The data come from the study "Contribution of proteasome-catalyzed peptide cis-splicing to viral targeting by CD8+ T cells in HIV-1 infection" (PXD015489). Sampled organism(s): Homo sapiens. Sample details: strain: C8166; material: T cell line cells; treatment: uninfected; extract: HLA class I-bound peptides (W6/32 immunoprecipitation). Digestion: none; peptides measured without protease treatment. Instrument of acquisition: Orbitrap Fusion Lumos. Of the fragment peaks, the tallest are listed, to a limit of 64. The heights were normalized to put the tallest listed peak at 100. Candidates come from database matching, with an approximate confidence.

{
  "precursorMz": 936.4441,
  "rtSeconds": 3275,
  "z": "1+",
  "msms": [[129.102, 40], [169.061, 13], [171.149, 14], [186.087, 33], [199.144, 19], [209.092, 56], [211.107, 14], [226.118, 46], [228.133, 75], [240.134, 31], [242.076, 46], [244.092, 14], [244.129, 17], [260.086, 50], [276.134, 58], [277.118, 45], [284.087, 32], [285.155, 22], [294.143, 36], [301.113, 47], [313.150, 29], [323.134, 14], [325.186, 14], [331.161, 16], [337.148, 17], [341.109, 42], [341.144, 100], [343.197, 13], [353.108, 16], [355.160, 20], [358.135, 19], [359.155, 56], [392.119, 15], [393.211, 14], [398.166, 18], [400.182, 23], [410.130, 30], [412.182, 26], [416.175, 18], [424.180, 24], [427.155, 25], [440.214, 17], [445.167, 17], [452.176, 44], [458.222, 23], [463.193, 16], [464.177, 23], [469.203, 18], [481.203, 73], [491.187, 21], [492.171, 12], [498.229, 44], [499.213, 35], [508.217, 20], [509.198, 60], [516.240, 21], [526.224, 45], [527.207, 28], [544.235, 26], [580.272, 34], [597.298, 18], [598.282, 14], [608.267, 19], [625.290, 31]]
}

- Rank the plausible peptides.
  GQDGSVVQF
Probability correct: 99%

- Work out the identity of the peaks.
  b2: 186.087
y2-H2O: 276.134
y2: 294.143
b3: 301.113
b4-NH3: 341.109
b4: 358.135
y3: 393.211
b5-H2O: 427.155
b5: 445.167
a6: 516.240
b6-H2O: 526.224
b6-NH3: 527.207
b6: 544.235
b7-H2O: 625.290